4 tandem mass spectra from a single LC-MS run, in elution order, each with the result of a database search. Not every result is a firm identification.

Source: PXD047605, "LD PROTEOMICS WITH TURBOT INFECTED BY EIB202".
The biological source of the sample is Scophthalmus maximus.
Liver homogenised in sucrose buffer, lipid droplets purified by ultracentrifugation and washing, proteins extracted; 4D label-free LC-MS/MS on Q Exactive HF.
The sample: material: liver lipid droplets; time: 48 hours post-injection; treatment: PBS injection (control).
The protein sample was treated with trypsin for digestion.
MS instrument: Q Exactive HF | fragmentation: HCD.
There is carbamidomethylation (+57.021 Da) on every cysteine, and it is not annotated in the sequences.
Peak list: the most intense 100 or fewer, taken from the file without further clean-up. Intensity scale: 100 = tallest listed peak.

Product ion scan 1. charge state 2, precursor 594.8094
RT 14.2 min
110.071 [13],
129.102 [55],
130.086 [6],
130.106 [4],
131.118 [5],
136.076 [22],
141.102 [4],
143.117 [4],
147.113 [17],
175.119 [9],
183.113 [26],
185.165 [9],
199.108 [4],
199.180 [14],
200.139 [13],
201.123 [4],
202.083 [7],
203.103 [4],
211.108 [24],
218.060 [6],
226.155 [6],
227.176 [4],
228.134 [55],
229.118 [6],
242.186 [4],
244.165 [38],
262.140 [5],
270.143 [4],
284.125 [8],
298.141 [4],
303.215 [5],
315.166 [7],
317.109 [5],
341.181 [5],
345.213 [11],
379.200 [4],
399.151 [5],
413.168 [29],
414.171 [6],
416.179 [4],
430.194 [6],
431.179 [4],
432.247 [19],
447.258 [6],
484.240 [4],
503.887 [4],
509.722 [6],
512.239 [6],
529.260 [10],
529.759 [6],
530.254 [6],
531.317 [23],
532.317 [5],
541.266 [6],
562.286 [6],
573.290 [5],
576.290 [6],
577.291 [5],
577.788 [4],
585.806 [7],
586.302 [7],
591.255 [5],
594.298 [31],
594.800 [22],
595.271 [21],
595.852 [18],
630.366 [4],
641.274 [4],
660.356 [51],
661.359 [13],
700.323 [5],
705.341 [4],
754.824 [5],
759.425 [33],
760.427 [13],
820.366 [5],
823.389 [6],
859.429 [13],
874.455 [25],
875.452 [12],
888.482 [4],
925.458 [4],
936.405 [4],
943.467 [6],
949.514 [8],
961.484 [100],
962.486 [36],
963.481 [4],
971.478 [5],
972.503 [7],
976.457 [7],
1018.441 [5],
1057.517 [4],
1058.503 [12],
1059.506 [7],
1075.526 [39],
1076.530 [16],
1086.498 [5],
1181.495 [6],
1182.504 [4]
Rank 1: LNSDVEVSTPK
Conf.: 99%
Runners-up: n/a
Error: +0.7 ppm; Bonds covered: 10 of 10
Peak labels: y1 +K 147.113, y2 +P 244.165, y3 +T 345.213, y4 +S 432.247, y5 +V 531.317, y6 +E 660.356, y7 +V 759.425, y8 +D 874.455, y9 +S 961.484, y10 +N 1075.526, b2 +LN 228.134, b3 +S 315.166, b4 +D 430.194, b5 +V 529.260, y1-H2O 129.102, y1-NH3 130.086, y2-H2O 226.155, y9-H2O 943.467, y10-H2O 1057.517, y10-NH3 1058.503, b2-NH3 211.108, b3-NH3 298.141, b4-NH3 413.168, b5-NH3 512.239, b6-NH3 641.274, a2 200.139, precursor-H2O++ 585.806, TP internal 199.108, VE-CO internal 201.123, NS internal 202.083, VE internal 229.118, NSD internal 317.109, NSDV internal 416.179, SDVE internal 431.179, y1-H2O isotope 130.106, b4-NH3 isotope 414.171, y5 isotope 532.317, y6 isotope 661.359, y7 isotope 760.427, y8 isotope 875.452, y9 isotope 962.486, y9 2nd isotope 963.481, y10-NH3 isotope 1059.506, y10 isotope 1076.530

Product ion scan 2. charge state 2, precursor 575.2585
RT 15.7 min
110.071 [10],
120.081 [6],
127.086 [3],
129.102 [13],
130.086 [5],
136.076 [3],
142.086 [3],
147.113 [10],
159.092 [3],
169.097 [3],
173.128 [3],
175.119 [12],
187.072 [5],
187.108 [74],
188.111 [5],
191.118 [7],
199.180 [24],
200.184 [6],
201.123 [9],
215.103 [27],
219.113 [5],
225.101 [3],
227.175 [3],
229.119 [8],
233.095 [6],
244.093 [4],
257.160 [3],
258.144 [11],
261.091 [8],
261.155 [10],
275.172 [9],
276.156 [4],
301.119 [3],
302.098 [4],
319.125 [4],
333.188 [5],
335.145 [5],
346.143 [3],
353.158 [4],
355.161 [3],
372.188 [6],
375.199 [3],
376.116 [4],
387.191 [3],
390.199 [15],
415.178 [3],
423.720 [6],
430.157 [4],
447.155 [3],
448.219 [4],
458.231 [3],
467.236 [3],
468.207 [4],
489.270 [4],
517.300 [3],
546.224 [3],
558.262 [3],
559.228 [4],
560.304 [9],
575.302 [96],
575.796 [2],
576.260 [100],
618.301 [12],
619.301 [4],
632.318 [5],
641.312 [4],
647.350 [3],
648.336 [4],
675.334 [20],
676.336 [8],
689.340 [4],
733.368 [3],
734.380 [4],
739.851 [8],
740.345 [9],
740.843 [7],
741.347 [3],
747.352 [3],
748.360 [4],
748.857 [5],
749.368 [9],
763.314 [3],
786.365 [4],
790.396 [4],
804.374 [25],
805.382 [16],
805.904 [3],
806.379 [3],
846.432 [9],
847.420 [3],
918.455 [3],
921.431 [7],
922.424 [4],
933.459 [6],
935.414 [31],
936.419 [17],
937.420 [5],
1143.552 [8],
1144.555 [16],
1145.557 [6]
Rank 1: DVMEDAVENK
Conf.: 99%
Runners-up: n/a
Error: +0.4 ppm; Bonds covered: 8 of 9
Peak labels: y1 +K 147.113, y2 +N 261.155, y3 +E 390.199, y4 +V 489.270, y5 +A 560.304, y6 +D 675.334, y7 +E 804.374, y8 +M 935.414, y8++ 468.207, b2 +DV 215.103, b3 +M 346.143, y1-H2O 129.102, y1-NH3 130.086, y3-H2O 372.188, y7-H2O 786.365, a2 187.108, MED internal 376.116, MEDA internal 447.155, a2 isotope 188.111, y6 isotope 676.336, y7 isotope 805.382, y7 2nd isotope 806.379, y8 isotope 936.419, y8 2nd isotope 937.420

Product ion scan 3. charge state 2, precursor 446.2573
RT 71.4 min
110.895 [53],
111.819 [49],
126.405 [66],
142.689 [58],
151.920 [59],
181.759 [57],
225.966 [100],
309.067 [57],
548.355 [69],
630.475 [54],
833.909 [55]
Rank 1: TQNLFIR
Conf.: 60%
Runners-up: n/a
Peak labels: y4 548.355

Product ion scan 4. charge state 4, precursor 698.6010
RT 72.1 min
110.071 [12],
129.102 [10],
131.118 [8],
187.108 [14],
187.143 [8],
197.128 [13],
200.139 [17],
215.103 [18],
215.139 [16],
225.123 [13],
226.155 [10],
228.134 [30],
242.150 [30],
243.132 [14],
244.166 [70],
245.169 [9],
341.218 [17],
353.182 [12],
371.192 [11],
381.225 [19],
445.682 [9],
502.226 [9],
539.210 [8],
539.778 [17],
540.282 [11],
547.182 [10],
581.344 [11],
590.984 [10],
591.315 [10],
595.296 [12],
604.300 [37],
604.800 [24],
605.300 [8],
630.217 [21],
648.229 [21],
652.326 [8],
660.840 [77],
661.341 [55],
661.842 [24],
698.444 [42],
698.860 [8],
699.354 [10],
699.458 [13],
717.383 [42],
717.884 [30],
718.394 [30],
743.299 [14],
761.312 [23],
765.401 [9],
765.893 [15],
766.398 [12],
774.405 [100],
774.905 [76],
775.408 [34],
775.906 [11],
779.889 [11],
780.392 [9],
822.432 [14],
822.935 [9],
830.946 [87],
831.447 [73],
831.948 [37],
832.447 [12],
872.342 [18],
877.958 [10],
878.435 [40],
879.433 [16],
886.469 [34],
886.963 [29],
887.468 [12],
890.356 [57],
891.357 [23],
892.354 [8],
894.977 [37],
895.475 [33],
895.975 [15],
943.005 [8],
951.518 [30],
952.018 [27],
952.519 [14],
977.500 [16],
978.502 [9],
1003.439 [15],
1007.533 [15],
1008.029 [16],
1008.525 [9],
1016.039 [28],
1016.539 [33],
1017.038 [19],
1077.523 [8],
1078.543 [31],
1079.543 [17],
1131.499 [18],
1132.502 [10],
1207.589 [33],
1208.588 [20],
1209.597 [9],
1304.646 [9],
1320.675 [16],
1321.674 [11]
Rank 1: VDDGCTIELQLNLLETVCHTVHPK
Conf.: 99%
Runners-up: n/a
Error: +2.4 ppm; Bonds covered: 17 of 23
Peak labels: y2 +PK 244.166, y3 +H 381.225, y5 +TV 581.344, y7 +CH 878.435, y8 +V 977.500, y9 +T 1078.543, y9++ 539.778, y10 +E 1207.589, y10++ 604.300, y11 +L 1320.675, y11++ 660.840, y12++ +L 717.383, y13++ +N 774.405, y14++ +L 830.946, y15++ +Q 894.977, y16++ +L 951.518, y17++ +E 1016.039, b2 +VD 215.103, b5 +DGC 547.182, b6 +T 648.229, b7 +I 761.312, b8 +E 890.356, b9 +L 1003.439, b10 +Q 1131.499, y1-H2O 129.102, y2-H2O 226.155, y10-H2O++ 595.296, y11-NH3++ 652.326, y13-H2O++ 765.401, y13-NH3++ 765.893, y14-NH3++ 822.432, y15-NH3++ 886.469, y16-NH3++ 943.005, y17-NH3++ 1007.533, b6-H2O 630.217, b7-H2O 743.299, b8-H2O 872.342, a2 187.108, TI-CO internal 187.143, TI-H2O internal 197.128, LN-CO internal 200.139, TI internal 215.139, IE-H2O internal 225.123, LN internal 228.134, LQ internal 242.150, IE internal 243.132, LNL internal 341.218, ELQ-H2O internal 353.182, ELQ internal 371.192, immonium H 110.071, y2 isotope 245.169, y9++ isotope 540.282, y10++ isotope 604.800, y10++ 2nd isotope 605.300, y11++ isotope 661.341, y11++ 2nd isotope 661.842, y12++ isotope 717.884, y13-NH3++ isotope 766.398, y13++ isotope 774.905, y13++ 2nd isotope 775.408, y13++ 3rd isotope 775.906, y14-NH3++ isotope 822.935, y14++ isotope 831.447, y14++ 2nd isotope 831.948, y14++ 3rd isotope 832.447, y7 isotope 879.433, y15-NH3++ isotope 886.963, y15-NH3++ 2nd isotope 887.468, b8 isotope 891.357, b8 2nd isotope 892.354, y15++ isotope 895.475, y15++ 2nd isotope 895.975, y16++ isotope 952.018, y16++ 2nd isotope 952.519, y8 isotope 978.502, y17-NH3++ isotope 1008.029, y17-NH3++ 2nd isotope 1008.525, y17++ isotope 1016.539, y17++ 2nd isotope 1017.038, y9 isotope 1079.543, b10 isotope 1132.502, y10 isotope 1208.588, y10 2nd isotope 1209.597, y11 isotope 1321.674